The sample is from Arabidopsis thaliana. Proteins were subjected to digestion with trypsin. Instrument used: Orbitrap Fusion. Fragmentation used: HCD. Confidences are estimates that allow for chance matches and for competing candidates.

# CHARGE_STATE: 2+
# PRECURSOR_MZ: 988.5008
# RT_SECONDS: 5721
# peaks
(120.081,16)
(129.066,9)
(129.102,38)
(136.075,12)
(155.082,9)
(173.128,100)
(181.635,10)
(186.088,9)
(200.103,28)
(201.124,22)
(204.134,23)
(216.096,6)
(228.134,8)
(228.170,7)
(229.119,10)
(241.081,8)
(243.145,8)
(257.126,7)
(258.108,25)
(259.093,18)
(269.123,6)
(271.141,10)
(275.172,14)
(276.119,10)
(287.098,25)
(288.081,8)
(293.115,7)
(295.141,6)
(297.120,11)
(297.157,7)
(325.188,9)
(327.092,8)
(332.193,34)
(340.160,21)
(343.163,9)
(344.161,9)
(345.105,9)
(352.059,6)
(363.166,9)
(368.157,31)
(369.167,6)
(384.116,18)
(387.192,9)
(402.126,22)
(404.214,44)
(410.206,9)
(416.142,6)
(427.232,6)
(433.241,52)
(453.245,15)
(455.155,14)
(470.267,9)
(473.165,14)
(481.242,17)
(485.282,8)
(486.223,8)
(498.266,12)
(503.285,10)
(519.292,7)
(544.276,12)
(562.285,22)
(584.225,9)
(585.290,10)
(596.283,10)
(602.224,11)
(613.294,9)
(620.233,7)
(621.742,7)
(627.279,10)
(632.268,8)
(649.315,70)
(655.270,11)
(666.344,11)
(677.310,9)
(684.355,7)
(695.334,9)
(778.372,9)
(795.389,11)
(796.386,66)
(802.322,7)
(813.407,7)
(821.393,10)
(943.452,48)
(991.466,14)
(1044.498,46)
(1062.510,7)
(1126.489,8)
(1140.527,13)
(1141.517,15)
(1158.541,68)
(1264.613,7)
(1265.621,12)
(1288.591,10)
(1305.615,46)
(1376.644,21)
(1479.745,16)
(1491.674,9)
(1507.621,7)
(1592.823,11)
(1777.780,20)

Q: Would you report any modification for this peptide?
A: Modifications to report: none.

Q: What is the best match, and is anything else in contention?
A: AGAANLDVIQEVEYVKQE
Conf.: 0.99
Other contenders: -

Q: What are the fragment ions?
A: 129.07: b(2), 136.08: imm Y, 200.10: b(3), 243.15: a(4), 257.13: internal AAN, 258.11: y(2)-H2O, 259.09: y(2)-NH3, 271.14: b(4), 276.12: y(2), 343.16: internal NLD, 368.16: b(5)-NH3, 387.19: y(3)-NH3, 404.21: y(3), 481.24: b(6)-NH3, 486.22: internal QEVE, 498.27: b(6), 503.29: y(4), 519.29: internal YVKQ, 613.29: b(7), 649.32: y(5)-NH3, 666.34: y(5), 695.33: b(8)-NH3, 795.39: y(6)

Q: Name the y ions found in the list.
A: y2, y3, y4, y5 and y6.